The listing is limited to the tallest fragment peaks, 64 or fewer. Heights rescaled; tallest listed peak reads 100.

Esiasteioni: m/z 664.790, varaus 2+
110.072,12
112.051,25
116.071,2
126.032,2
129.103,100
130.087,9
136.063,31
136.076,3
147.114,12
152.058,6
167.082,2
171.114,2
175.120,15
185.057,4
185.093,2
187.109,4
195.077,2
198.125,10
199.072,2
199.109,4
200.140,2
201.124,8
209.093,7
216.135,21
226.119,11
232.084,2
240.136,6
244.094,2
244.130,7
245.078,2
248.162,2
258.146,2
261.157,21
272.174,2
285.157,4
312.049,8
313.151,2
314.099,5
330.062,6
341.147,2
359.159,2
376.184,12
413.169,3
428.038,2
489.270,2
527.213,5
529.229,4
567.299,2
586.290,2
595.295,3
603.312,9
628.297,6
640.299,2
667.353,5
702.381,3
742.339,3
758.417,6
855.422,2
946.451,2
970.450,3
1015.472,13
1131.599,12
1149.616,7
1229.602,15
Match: SKS[Phospho]DEVNIDNK (confidence 99%)
Formula: C50H86N15O25P | Monoisotopic mass: 1327.5657 Da | Explained intensity: 51% | Cleavages seen: 8 of 10 | Order not fixed by the main ion series: S1-K2, D4-E5
Explained peaks:
110.072,12 [unknown]
112.051,25 [unknown]
116.071,2 [unknown]
126.032,2 [unknown]
129.103,100 [y1-H2O+]
130.087,9 [y1-NH3+]
136.063,31 [unknown]
136.076,3 [unknown]
147.114,12 [y1+]
152.058,6 [unknown]
167.082,2 [unknown]
171.114,2 [unknown]
175.120,15 [unknown]
185.057,4 [unknown]
185.093,2 [unknown]
187.109,4 [unknown]
195.077,2 [unknown]
198.125,10 [b2-H2O+]
199.072,2 [unknown]
199.109,4 [b2-NH3+]
200.140,2 [unknown]
201.124,8 [unknown]
209.093,7 [unknown]
216.135,21 [b2+]
226.119,11 [unknown]
232.084,2 [unknown]
240.136,6 [unknown]
244.094,2 [unknown]
244.130,7 [y2-NH3+]
245.078,2 [unknown]
248.162,2 [unknown]
258.146,2 [unknown]
261.157,21 [y2+]
272.174,2 [unknown]
285.157,4 [b3-H3PO4+]
312.049,8 [unknown]
313.151,2 [unknown]
314.099,5 [unknown]
330.062,6 [unknown]
341.147,2 [unknown]
359.159,2 [y3-NH3+]
376.184,12 [y3+]
413.169,3 [unknown]
428.038,2 [unknown]
489.270,2 [y4+]
527.213,5 [unknown]
529.229,4 [b5-H3PO4+]
567.299,2 [unknown]
586.290,2 [y5-NH3+]
595.295,3 [unknown]
603.312,9 [y5+]
628.297,6 [b6-H3PO4+]
640.299,2 [unknown]
667.353,5 [unknown]
702.381,3 [y6+]
742.339,3 [b7-H3PO4+]
758.417,6 [unknown]
855.422,2 [b8-H3PO4+]
946.451,2 [y8+]
970.450,3 [b9-H3PO4+]
1015.472,13 [y9-H3PO4+]
1131.599,12 [unknown]
1149.616,7 [unknown]
1229.602,15 [unknown]

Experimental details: The sample was taken from Exaiptasia diaphana. Sample details: material: whole anemones; extract: TiO2 phosphopeptide enrichment after high pH fractionation. Cleaved with trypsin. Fragment m/z values are singly charged equivalents where a charge could be assigned, and as recorded otherwise.